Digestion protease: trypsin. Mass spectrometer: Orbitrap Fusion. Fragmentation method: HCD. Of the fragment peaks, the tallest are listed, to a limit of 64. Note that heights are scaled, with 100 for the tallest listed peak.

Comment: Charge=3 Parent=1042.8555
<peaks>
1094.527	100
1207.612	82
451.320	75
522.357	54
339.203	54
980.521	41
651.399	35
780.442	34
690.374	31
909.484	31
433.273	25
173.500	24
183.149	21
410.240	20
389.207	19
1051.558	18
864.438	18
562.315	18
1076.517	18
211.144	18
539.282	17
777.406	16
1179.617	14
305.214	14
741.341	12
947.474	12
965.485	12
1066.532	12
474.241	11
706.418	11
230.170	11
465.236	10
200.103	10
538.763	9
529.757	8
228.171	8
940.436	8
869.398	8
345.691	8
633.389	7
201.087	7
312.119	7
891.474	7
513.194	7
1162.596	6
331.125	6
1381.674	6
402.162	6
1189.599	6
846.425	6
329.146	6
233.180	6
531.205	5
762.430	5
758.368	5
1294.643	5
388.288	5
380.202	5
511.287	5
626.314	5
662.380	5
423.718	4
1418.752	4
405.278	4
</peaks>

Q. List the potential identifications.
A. (tmtpro)-QEQSSTEIPLQAESDQAAEEEAK(tmtpro)
Confidence: 99%

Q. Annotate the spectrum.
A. 1094.527 = b7, 1207.612 = b8, 451.320 = y1, 522.357 = y2, 339.203 = int(PLQ), 980.521 = y6, 651.399 = y3, 780.442 = y4, 690.374 = b3, 909.484 = y5, 433.273 = b1, 183.149 = int(IP-CO), 410.240 = int(PLQA), 1051.558 = y7, 864.438 = b5, 562.315 = b2, 1076.517 = b7-H2O, 211.144 = int(IP), 539.282 = int(PLQAE), 777.406 = b4, 1179.617 = y8, 305.214 = cleaved tag, 947.474 = b6-H2O, 965.485 = b6, 1066.532 = a7, 200.103 = int(QA), 633.389 = y3-H2O, 201.087 = int(AE), 891.474 = y5-H2O, 1162.596 = y8-NH3, 331.125 = int(SDQ), 1381.674 = y10, 402.162 = int(SDQA), 1189.599 = b8-H2O, 846.425 = b5-H2O, 329.146 = int(QAE), 762.430 = y4-H2O, 1294.643 = y9, 626.314 = int(PLQAES), 662.380 = a3, 405.278 = a1